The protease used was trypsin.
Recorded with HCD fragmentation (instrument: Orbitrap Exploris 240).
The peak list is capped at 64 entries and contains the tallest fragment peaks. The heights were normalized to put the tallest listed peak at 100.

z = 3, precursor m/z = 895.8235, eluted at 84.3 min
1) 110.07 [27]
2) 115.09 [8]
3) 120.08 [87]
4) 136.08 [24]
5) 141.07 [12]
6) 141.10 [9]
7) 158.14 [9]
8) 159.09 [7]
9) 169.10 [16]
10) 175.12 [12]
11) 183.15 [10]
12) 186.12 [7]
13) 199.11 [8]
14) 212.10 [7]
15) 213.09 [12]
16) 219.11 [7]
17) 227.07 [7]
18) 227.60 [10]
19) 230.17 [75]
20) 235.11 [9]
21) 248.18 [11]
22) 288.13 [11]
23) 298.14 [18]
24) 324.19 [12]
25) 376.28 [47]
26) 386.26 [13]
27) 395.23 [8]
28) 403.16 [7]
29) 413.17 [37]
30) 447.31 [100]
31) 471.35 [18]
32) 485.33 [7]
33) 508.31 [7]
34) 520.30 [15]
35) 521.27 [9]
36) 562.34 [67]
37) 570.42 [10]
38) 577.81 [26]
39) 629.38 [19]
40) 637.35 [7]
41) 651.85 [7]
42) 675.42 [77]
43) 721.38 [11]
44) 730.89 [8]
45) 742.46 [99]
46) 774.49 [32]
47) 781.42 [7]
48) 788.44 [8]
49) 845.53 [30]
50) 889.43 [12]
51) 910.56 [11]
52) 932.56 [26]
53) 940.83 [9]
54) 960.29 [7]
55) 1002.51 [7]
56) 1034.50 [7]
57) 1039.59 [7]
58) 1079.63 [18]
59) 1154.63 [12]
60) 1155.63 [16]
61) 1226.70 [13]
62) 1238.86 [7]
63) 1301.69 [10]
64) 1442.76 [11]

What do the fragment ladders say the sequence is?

Neutral precursor mass: 2684.449 Da, from m/z 895.8235 at charge 3+.

Beginning at water plus a proton (19.018), read the y ions from the C-terminus:
y1 376.28: +357.26 = K(+229.16)
y2 447.31: +71.03 = A
y3 562.34: +115.03 = D
y4 675.42: +113.08 = L/I
y5 774.49: +99.07 = V
y6 845.53: +71.04 = A
y7 932.56: +87.03 = S
y8 1079.63: +147.07 = F
y9 1226.70: +147.07 = F
The gap from the last y ion to the whole peptide (MH+) is 1458.76, which corresponds to an unread stretch

With a proton (1.007) as the starting point, the b ladder from the N-terminus reads:
b2 471.35: +470.34 = tentatively K(+229.16) + L/I, order unknown
b3 570.42: +99.07 = V
b5 742.46: +172.04 = tentatively D + G, order unknown
b7 910.56: +168.10 = tentatively A + P, order unknown
b8 1039.59: +129.03 = E
b9 1154.63: +115.04 = D
b10 1301.69: +147.06 = F

Joining the ladders at b 1301.69 and y 1226.70: 158.07 = tentatively A + S, or G + T, order unknown

Together the steps give <gap 470.34>V<gap 172.04><gap 168.10>EDF<gap 158.07>FFSAVLDAK(tmt), with each open stretch written as its mass. Mass does not tell L from I, so L stands for either.

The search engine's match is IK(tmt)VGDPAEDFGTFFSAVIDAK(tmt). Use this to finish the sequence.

- IK(tmt): calculated 470.342, observed 470.34
- GD: calculated 172.048, observed 172.04
- PA: calculated 168.090, observed 168.10
- GT: calculated 158.069, observed 158.07
Calculated mass 2684.447 Da; observed 2684.449 Da.

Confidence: high, 99%
Annotated peaks: 376.28 [y(1)], 447.31 [y(2)], 562.34 [y(3)], 675.42 [y(4)], 774.49 [y(5)], 845.53 [y(6)], 932.56 [y(7)], 1079.63 [y(8)], 1226.70 [y(9)], 471.35 [b(2)], 570.42 [b(3)], 742.46 [b(5)], 910.56 [b(7)], 1039.59 [b(8)], 520.30 [b(8)^2], 1154.63 [b(9)], 577.81 [b(9)^2], 1301.69 [b(10)], 721.38 [b(12)-H2O^2], 141.10 [internal-PA-CO], 169.10 [internal-PA], 213.09 [internal-DP], 235.11 [internal-FS], 298.14 [internal-PAE], 413.17 [internal-DPAE], 629.38 [internal-K(tmt)VGD], 120.08 [imm F], 230.17 [intact tag], 1155.63 [b(9) 13C]